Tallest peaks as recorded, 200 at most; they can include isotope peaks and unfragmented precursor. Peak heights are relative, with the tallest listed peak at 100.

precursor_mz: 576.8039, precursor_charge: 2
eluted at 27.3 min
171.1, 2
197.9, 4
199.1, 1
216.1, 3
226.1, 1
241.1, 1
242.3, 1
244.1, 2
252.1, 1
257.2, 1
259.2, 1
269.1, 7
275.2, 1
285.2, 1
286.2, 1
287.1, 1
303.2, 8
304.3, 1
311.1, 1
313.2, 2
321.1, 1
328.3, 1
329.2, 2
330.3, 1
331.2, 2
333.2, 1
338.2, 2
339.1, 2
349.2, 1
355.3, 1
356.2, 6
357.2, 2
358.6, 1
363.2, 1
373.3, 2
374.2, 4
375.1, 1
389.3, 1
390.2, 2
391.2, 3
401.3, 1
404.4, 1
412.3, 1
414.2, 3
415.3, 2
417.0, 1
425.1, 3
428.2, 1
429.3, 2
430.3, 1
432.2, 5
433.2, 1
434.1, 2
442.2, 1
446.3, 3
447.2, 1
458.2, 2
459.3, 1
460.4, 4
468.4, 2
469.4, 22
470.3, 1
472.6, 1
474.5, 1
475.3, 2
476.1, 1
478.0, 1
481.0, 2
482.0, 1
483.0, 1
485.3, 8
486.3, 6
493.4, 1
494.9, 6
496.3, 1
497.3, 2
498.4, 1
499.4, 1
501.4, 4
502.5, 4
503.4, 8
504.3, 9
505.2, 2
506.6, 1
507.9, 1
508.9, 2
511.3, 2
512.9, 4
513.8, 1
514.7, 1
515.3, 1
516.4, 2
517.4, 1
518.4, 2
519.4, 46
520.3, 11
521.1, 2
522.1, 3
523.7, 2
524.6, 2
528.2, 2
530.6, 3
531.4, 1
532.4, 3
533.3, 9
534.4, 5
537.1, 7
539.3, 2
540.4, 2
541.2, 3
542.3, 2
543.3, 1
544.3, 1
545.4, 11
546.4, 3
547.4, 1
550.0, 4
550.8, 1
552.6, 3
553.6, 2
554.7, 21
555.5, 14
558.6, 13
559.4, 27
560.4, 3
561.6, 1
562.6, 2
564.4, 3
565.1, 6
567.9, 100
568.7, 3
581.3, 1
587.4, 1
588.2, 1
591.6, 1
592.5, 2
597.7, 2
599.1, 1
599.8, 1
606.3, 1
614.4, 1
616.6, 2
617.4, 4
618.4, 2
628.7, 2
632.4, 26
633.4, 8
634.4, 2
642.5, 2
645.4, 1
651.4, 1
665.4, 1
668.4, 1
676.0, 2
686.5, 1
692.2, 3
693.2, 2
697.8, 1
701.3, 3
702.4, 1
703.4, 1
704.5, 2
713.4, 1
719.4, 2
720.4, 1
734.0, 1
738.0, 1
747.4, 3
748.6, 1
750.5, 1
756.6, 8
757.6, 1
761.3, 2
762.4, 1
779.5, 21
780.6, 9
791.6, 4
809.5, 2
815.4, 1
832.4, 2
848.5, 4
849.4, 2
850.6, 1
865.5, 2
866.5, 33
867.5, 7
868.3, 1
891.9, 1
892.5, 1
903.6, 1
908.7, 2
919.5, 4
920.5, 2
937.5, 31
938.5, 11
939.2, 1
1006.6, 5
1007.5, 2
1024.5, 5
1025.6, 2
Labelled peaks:
* 303.2 = y2 +RK
* 432.2 = y3 +E
* 519.4 = y4 +S
* 632.4 = y5 +L
* 779.5 = y6 +F
* 866.5 = y7 +S
* 937.5 = y8 +A
* 469.4 = y8++
* 216.1 = b2 +[+57.0215]-GT
* 374.2 = b4 +AS
* 1006.6 = b9
* 848.5 = y7-H2O
* 919.5 = y8-H2O
* 269.1 = b3-H2O
* 356.2 = b4-H2O
* 832.4 = b8-H2O
* 567.9 = prec-H2O++
* 357.2 = b4-H2O iso1
* 375.1 = b4 iso1
* 433.2 = y3 iso1
* 520.3 = y4 iso1
* 633.4 = y5 iso1
* 780.6 = y6 iso1
* 849.4 = y7-H2O iso1
* 867.5 = y7 iso1
* 938.5 = y8 iso1
* 1007.5 = b9 iso1
Best match: [+57.0215]-GTASFLSERK
Conf.: 0.65
Not ruled out: anything else (0.35)

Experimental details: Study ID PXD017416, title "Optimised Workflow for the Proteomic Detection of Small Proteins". Taxon: Bacillus subtilis subsp. subtilis str. 168. Conditions of this sample: strain: 168 trp+; material: cells; extract: Lys-C digest; method: LTQ Orbitrap Elite, CID. Fragmentation mode: CID. Fragments were measured at unit resolution, so match them within 0.5 m/z.